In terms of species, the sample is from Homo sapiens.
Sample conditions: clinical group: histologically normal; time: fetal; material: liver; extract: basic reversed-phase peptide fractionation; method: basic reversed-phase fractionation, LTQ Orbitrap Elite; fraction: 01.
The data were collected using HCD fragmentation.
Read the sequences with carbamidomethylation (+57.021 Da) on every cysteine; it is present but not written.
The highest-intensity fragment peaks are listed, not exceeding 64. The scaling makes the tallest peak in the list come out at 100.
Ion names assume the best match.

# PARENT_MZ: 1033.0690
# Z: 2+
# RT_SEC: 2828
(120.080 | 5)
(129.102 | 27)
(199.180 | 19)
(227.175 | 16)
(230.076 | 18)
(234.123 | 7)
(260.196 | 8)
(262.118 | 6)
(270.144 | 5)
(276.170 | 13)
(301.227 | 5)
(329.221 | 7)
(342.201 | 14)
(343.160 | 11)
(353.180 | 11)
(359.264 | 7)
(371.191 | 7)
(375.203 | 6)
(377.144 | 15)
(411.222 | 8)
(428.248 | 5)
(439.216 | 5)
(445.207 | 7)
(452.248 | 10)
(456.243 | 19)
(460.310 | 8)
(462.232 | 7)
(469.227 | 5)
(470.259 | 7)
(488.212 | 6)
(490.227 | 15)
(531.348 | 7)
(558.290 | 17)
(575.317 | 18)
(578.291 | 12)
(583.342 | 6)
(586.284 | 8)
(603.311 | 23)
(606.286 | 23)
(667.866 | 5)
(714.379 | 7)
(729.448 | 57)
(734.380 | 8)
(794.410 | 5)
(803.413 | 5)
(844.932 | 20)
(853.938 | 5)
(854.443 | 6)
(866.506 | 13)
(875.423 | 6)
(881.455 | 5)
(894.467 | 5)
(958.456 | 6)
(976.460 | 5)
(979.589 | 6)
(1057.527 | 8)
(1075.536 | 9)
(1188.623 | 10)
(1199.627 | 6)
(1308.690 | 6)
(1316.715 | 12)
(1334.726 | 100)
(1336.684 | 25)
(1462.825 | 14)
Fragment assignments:
260.20 y_2 +LK
359.26 y_3 +V
460.31 y_4 +T
531.35 y_5 +A
729.45 y_7 +PT
866.51 y_8 +H
979.59 y_9 +L
1334.73 y_12 +PEE
667.87 y_12(2+)
1462.83 y_13 +K
227.18 b_2 +LL
342.20 b_3 +D
456.24 b_4 +N
603.31 b_5 +F
1199.63 b_10
1336.68 b_11 +H
803.41 b_14(2+) +PTA
853.94 b_15(2+) +T
129.10 y_1-H2O
1316.72 y_12-H2O
439.22 b_4-NH3
586.28 b_5-NH3
714.38 b_6-NH3
794.41 b_14-H2O(2+)
844.93 b_15-H2O(2+)
894.47 b_16-H2O(2+)
199.18 a_2
428.25 a_4
575.32 a_5
1308.69 a_11
230.08 internal-DN
234.12 internal-NF-CO
262.12 internal-NF
270.14 internal-PTA
276.17 internal-FK
343.16 internal-LDN
371.19 internal-PTAT
377.14 internal-DNF
469.23 internal-PEEL
470.26 internal-PTATV
490.23 internal-LDNF
583.34 internal-PTATVL
606.29 internal-PEELH
120.08 Imm-F
854.44 b_15(2+) M+1
Candidate: LLDNFKPEELHPTATVLK
Reliability: firm, 99%
Could also be: -
Mods: none
Calculated monoisotopic mass: 2064.1255 Da
Precursor error: -1.0 ppm
Bonds covered: 12 of 17
Protein: Nicotinate-nucleotide pyrophosphorylase [carboxylating] (QPRT, Q15274)
Protein positions: 220-237